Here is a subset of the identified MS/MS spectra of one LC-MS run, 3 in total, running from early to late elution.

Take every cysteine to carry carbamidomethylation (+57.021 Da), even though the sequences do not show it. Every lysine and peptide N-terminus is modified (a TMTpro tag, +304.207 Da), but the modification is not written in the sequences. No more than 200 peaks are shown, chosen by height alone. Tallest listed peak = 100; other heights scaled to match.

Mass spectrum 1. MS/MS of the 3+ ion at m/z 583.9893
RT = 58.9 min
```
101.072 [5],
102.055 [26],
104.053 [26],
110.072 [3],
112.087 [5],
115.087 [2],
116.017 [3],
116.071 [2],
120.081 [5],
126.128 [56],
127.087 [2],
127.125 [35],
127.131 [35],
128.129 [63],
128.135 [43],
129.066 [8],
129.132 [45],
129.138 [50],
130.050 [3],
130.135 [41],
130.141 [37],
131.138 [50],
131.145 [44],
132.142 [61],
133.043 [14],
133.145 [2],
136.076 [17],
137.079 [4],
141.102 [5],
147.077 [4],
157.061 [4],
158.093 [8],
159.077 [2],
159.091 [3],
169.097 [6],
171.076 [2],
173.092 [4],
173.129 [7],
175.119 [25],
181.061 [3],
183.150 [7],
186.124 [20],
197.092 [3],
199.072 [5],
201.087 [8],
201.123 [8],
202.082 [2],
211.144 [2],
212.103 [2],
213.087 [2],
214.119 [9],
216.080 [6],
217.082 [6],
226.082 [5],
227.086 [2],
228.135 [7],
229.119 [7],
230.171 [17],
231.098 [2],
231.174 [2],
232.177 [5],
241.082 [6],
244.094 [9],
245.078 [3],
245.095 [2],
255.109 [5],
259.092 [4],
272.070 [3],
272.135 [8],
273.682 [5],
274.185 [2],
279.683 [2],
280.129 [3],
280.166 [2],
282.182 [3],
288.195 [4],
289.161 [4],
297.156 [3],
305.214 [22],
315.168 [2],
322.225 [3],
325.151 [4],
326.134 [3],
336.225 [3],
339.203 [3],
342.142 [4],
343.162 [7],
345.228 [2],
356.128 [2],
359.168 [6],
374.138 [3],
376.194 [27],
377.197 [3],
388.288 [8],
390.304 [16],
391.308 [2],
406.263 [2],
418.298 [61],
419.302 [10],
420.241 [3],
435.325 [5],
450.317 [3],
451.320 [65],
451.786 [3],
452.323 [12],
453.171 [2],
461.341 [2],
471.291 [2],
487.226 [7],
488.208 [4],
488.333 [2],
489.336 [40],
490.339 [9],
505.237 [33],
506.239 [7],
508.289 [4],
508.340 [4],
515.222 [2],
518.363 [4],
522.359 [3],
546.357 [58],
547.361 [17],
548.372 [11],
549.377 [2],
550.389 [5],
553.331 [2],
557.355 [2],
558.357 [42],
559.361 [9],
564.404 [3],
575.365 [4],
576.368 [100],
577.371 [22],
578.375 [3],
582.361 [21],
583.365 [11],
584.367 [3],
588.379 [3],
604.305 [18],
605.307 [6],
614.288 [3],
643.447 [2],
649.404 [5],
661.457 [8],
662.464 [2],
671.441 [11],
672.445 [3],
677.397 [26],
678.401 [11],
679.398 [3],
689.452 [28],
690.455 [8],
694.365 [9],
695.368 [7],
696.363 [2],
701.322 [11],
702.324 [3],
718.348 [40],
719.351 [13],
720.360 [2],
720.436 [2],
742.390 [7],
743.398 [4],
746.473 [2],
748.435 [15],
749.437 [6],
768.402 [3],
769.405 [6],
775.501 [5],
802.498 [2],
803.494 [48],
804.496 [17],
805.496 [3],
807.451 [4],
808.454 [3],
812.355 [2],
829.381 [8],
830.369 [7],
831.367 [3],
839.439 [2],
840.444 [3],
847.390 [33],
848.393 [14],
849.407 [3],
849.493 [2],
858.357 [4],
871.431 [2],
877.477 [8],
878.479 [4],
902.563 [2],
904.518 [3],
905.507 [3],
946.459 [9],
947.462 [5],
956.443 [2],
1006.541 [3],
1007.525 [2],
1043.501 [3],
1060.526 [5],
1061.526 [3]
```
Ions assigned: y1 +R (175.12) | y2 +N (289.16) | y3 +S (376.19) | y4 +E (505.24) | y5 +V (604.31) | y6 +N (718.35) | y7 +E (847.39) | y8 +V (946.46) | b1 +L (418.30) | b2 +A (489.34) | b3 +S (576.37) | b4 +I (689.45) | b5 +N (803.49) | b6 +V (902.56) | y1-NH3 (158.09) | y2-NH3 (272.14) | y3-NH3 (359.17) | y4-H2O (487.23) | y4-NH3 (488.21) | y6-NH3 (701.32) | y7-H2O (829.38) | y7-NH3 (830.37) | b3-H2O (558.36) | b4-H2O (671.44) | a1 (390.30) | a2 (461.34) | a3 (548.37) | a4 (661.46) | a5 (775.50) | int. AS (159.08) | int. SI-CO (173.13) | int. NV-CO (186.12) | int. ES-H2O (199.07) | int. SI (201.12) | int. SN (202.08) | int. NV (214.12) | int. ES (217.08) | int. EN-H2O (226.08) | int. IN (228.14) | int. VE (229.12) | int. EN (244.09) | int. SIN-H2O (297.16) | int. SIN (315.17) | int. NVE-H2O (325.15) | int. NVE (343.16) | immonium E (102.06) | immonium R-NH3 (112.09) | cleaved tag (305.21) | reporter (126.13) | reporter (127.13) | reporter (127.13) | reporter (128.13) | reporter (128.14) | reporter (129.13) | reporter (129.14) | reporter (130.14) | reporter (130.14) | reporter (131.14) | reporter (131.15) | reporter (132.14) | reporter (133.15) | int. EN-H2O iso1 (227.09) | int. EN iso1 (245.10) | y3 iso1 (377.20) | a1 iso1 (391.31) | b1 iso1 (419.30) | b2 iso1 (490.34) | y4 iso1 (506.24) | a3 iso1 (549.38) | b3-H2O iso1 (559.36) | b3 iso1 (577.37) | b3 iso2 (578.38) | y5 iso1 (605.31) | a4 iso1 (662.46) | b4-H2O iso1 (672.45) | b4 iso1 (690.46) | y6-NH3 iso1 (702.32) | y6 iso1 (719.35) | y6 iso2 (720.36) | b5 iso1 (804.50) | b5 iso2 (805.50) | y7-NH3 iso1 (831.37) | y7 iso1 (848.39) | y8 iso1 (947.46)
Possible identities:
* LASINVENVESNR selected as M+1, very high, 99%
Bond coverage: 12 of 12
Taxon: Arabidopsis thaliana

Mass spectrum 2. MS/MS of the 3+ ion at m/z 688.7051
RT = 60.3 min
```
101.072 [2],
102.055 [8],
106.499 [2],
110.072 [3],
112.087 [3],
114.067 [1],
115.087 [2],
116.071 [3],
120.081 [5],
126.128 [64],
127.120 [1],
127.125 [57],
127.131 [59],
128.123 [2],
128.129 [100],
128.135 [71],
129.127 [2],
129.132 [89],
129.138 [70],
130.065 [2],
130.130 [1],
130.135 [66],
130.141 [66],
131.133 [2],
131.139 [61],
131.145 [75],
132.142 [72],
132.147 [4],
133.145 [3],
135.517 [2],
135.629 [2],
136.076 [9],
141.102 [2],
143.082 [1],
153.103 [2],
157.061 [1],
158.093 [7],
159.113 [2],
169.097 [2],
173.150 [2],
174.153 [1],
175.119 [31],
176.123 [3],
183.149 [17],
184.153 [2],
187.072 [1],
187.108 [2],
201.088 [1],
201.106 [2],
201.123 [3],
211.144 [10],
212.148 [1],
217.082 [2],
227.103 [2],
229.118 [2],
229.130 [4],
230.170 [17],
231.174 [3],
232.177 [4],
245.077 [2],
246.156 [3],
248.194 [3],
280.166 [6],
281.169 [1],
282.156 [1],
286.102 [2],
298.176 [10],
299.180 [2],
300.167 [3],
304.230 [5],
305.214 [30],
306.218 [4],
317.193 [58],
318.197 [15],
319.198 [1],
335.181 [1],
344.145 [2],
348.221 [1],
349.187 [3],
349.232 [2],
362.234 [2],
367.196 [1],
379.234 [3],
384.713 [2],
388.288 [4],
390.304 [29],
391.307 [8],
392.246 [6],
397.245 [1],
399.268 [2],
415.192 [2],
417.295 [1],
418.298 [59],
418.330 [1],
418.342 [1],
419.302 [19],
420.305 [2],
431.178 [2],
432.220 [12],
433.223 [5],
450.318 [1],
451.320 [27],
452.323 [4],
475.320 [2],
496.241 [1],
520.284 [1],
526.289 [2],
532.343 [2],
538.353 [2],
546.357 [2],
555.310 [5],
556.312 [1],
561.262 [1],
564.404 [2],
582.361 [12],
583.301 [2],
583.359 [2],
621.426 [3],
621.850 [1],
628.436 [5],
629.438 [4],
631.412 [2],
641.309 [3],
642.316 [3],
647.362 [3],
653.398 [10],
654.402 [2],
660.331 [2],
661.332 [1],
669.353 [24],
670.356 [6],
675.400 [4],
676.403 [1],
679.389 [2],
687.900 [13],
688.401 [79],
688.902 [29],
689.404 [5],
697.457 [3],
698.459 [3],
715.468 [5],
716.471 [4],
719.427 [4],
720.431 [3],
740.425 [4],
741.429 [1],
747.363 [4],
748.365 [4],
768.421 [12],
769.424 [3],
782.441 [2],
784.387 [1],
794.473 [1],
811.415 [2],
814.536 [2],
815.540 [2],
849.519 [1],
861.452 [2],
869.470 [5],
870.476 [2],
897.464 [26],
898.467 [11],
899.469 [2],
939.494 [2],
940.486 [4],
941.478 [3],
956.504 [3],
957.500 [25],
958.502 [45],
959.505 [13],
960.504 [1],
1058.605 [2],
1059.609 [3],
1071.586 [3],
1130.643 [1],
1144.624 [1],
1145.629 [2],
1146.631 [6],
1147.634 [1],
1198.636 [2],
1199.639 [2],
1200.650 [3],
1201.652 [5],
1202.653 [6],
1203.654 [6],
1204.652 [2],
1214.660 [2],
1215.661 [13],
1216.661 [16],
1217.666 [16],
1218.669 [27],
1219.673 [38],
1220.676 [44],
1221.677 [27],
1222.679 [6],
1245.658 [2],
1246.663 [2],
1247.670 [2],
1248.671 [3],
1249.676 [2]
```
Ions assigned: y1 +K (451.32) | y2 +M (582.36) | y3 +A (653.40) | y4 +E (782.44) | y5 +S (869.47) | y6 +S (956.50) | b1 +S (392.25) | b2 +Y (555.31) | b3 +N (669.35) | b4 +V (768.42) | b5 +E (897.46) | y7-H2O²⁺ (526.29) | a4 (740.43) | immonium E (102.06) | immonium Y (136.08) | cleaved tag (305.21) | reporter (126.13) | reporter (127.12) | reporter (127.13) | reporter (127.13) | reporter (128.12) | reporter (128.13) | reporter (128.14) | reporter (129.13) | reporter (129.13) | reporter (129.14) | reporter (130.13) | reporter (130.14) | reporter (130.14) | reporter (131.13) | reporter (131.14) | reporter (131.15) | reporter (132.14) | reporter (132.15) | reporter (133.15) | cleaved tag iso1 (306.22) | y1 iso1 (452.32) | b2 iso1 (556.31) | y3 iso1 (654.40) | b3 iso1 (670.36) | a4 iso1 (741.43) | b4 iso1 (769.42) | y5 iso1 (870.48) | b5 iso1 (898.47) | b5 iso2 (899.47) | y6 iso1 (957.50)
Possible identities:
* SYNVEPLSSEAMK selected as M+1, very high, 99%
Bond coverage: 11 of 12

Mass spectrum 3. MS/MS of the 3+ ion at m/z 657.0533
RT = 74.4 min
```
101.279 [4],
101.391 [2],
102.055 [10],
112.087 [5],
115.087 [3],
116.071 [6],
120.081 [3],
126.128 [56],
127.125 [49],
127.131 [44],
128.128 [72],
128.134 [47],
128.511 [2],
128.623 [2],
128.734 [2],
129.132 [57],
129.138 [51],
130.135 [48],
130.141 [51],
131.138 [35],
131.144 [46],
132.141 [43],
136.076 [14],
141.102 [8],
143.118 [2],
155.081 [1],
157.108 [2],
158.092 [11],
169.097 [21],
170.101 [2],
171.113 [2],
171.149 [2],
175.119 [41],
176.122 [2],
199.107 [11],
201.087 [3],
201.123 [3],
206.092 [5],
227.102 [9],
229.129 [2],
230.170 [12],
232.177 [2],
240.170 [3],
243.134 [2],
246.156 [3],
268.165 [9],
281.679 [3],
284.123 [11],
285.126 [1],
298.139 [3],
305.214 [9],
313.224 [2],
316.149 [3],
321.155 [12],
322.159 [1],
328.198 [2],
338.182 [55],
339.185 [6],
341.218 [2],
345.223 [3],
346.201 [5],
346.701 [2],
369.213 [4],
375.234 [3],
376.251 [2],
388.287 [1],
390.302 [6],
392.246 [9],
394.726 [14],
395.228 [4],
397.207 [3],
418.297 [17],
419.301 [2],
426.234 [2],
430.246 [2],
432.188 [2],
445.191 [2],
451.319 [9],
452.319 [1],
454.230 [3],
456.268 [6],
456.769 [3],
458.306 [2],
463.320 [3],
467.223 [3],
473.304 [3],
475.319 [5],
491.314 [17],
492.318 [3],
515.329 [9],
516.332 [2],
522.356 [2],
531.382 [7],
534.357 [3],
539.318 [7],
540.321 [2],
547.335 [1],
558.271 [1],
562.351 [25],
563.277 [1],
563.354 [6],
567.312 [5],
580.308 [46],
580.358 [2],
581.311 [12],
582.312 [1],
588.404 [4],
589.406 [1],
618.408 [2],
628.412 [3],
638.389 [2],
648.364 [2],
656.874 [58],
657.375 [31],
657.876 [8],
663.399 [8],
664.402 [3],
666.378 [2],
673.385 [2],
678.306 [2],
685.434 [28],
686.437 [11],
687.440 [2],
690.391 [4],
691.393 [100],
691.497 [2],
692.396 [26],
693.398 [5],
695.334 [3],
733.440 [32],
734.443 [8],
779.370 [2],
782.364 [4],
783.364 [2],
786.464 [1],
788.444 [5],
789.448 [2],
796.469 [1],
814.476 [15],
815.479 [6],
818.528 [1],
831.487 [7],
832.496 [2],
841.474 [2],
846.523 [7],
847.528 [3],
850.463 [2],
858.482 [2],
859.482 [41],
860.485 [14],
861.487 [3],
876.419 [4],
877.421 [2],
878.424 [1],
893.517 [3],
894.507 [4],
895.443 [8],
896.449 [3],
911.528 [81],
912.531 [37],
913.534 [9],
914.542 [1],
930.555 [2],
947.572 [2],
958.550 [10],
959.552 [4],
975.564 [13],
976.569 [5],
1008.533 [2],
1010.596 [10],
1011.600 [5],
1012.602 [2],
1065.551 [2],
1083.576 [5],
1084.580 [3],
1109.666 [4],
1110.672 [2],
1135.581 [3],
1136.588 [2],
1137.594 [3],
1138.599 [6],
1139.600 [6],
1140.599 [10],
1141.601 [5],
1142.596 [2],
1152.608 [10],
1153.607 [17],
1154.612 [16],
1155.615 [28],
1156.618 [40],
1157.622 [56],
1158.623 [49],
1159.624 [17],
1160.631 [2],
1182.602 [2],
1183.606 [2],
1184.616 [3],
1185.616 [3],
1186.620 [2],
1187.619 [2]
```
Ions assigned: y1 +R (175.12) | y2 +A (246.16) | y3 +V (345.22) | y4 +L (458.31) | y5 +G (515.33) | y6 +L (628.41) | y7 +G (685.43) | y8 +E (814.48) | y9 +P (911.53) | y9²⁺ (456.27) | y10 +V (1010.60) | y11 +V (1109.67) | b1 +S (392.25) | b2 +V (491.31) | b3 +A (562.35) | b4 +E (691.39) | b5 +P (788.44) | b6 +A (859.48) | b7 +V (958.55) | y1-H2O (157.11) | y1-NH3 (158.09) | y2-NH3 (229.13) | y3-NH3 (328.20) | y8-H2O (796.47) | y9-H2O (893.52) | y9-NH3 (894.51) | b2-H2O (473.30) | b4-H2O (673.39) | b6-H2O (841.47) | a2 (463.32) | a3 (534.36) | a4 (663.40) | a6 (831.49) | a7 (930.56) | int. PAV (268.17) | int. PEG (284.12) | int. AEP (298.14) | int. GLGL (341.22) | int. VAEP (397.21) | int. PEGLG (454.23) | int. PEGLGL (567.31) | immonium E (102.06) | immonium R-NH3 (112.09) | cleaved tag (305.21) | reporter (126.13) | reporter (127.13) | reporter (127.13) | reporter (128.13) | reporter (128.13) | reporter (129.13) | reporter (129.14) | reporter (130.14) | reporter (130.14) | reporter (131.14) | reporter (131.14) | reporter (132.14) | y1 iso1 (176.12) | int. PEG iso1 (285.13) | y9²⁺ iso1 (456.77) | b2 iso1 (492.32) | y5 iso1 (516.33) | b3 iso1 (563.35) | a4 iso1 (664.40) | y7 iso1 (686.44) | y7 iso2 (687.44) | b4 iso1 (692.40) | b4 iso2 (693.40) | b5 iso1 (789.45) | y8 iso1 (815.48) | a6 iso1 (832.50) | b6 iso1 (860.49) | b6 iso2 (861.49) | y9 iso1 (912.53) | y9 iso2 (913.53) | y9 iso3 (914.54) | b7 iso1 (959.55) | y10 iso1 (1011.60) | y10 iso2 (1012.60) | y11 iso1 (1110.67)
Possible identities:
* SVAEPAVVPEGLGLVAR selected as M+1, very high, 99%
Bond coverage: 16 of 16

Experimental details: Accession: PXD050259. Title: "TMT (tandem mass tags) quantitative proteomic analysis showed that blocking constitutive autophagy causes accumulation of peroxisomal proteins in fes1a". The sample was obtained from Arabidopsis thaliana. Enzyme used for proteolysis: trypsin. For these measurements the instrument was Q Exactive HF and fragmentation was done by HCD.